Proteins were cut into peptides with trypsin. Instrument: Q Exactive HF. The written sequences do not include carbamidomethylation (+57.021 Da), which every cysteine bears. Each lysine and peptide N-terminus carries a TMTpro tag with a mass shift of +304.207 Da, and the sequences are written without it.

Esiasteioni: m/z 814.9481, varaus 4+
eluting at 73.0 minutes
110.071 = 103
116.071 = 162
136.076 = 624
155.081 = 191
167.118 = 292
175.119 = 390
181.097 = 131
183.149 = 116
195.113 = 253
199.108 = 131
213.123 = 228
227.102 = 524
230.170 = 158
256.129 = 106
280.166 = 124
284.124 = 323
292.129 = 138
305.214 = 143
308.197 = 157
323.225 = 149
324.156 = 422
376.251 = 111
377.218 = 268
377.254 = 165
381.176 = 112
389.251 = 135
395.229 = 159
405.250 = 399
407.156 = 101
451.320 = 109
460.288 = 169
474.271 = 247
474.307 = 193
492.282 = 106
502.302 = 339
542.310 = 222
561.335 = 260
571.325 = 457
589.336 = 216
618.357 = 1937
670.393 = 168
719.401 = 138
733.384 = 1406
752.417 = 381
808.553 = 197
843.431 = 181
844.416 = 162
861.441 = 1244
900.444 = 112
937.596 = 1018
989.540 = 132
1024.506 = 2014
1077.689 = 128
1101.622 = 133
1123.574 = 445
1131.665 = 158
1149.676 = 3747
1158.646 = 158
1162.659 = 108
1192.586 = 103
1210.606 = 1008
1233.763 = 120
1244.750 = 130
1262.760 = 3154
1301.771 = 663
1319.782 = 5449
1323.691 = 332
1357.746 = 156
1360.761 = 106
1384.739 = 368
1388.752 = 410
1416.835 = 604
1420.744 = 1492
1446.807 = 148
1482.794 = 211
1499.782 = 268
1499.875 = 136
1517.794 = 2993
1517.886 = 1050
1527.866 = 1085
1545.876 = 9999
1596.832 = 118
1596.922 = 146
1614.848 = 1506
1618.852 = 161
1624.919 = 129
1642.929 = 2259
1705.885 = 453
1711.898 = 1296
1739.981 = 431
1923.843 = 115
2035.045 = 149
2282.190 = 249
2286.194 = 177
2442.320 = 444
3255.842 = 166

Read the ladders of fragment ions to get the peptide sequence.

Neutral precursor mass: 3255.763 Da, from m/z 814.9481 at charge 4+.

y series read C-terminus first; origin at water plus a proton (19.018):
y1 175.119: +156.101 = R
y3 389.251: +214.132 = a mass that would fit L/I + T
y4 460.288: +71.037 = A
y5 561.335: +101.047 = T
y6 618.357: +57.022 = G
y7 733.384: +115.027 = maybe D
y8 861.441: +128.057 = Q
y9 1024.506: +163.065 = Y
y10 1123.574: +99.068 = V
y11 1210.606: +87.032 = S
y12 1323.691: +113.085 = L/I
y13 1420.744: +97.053 = P
y14 1517.794: +97.050 = P
y15 1614.848: +97.054 = P
y16 1711.898: +97.050 = P
From the last y ion to the whole peptide (MH+): 1544.87 = unidentified residues

b ions: N-terminus first, starting mass one proton (1.007):
b1 376.251: +375.244 = A with the terminal +304.21
b2 808.553: +432.302 = K(+304.21)
b3 937.596: +129.043 = E
b5 1149.676: +212.080 = a mass that would fit D + P
b6 1262.760: +113.084 = L/I
b7 1319.782: +57.022 = G
b8 1416.835: +97.053 = P
b9 1545.876: +129.041 = E
b10 1642.929: +97.053 = P
b11 1739.981: +97.052 = P

Sequence with mass gaps: AKE[212.080]LGPEPPPPLSVYQ[115.027]GTA[214.132]R. Any L could be I.

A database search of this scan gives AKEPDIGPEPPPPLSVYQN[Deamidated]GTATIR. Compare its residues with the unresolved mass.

The gap of 212.080 is PD, calculated 212.080.
The gap of 115.027 is N[Deamidated], calculated 115.027.
The gap of 214.132 is TI, calculated 214.132.
Total: 3255.764 Da calculated, 3255.763 Da from the precursor.

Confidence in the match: 0.99
Interpreted peaks: imm. Y = 136.08 | internal-GP = 155.08 | internal-PP-CO = 167.12 | y1 = 175.12 | internal-PP = 195.11 | internal-EP-CO = 199.11 | internal-EP = 227.10 | internal-GPE = 284.12 | internal-YQ = 292.13 | whole tag = 305.21 | internal-PPL = 308.20 | internal-PEP = 324.16 | b1 = 376.25 | internal-GPEP = 381.18 | y3 = 389.25 | internal-PPLS = 395.23 | internal-PPPL = 405.25 | internal-YQN[Deamidated] = 407.16 | y4 = 460.29 | internal-PPPLS = 492.28 | internal-PPPPL = 502.30 | y5 = 561.34 | internal-PPPPLS = 589.34 | y6 = 618.36 | y7 = 733.38 | b2 = 808.55 | y8-H2O = 843.43 | y8-NH3 = 844.42 | y8 = 861.44 | b3 = 937.60 | y9 = 1024.51 | y10 = 1123.57 | b5-H2O = 1131.67 | b5 = 1149.68 | y11-H2O = 1192.59 | y11 = 1210.61 | b6-H2O = 1244.75 | b6 = 1262.76 | b7-H2O = 1301.77 | b7 = 1319.78 | y12 = 1323.69 | b8 = 1416.84 | y13 = 1420.74 | y14-H2O = 1499.78 | y14 = 1517.79 | a9 = 1517.89 | b9-H2O = 1527.87 | b9 = 1545.88 | y15-H2O = 1596.83 | y15 = 1614.85 | b10-H2O = 1624.92 | b10 = 1642.93 | y16 = 1711.90 | b11 = 1739.98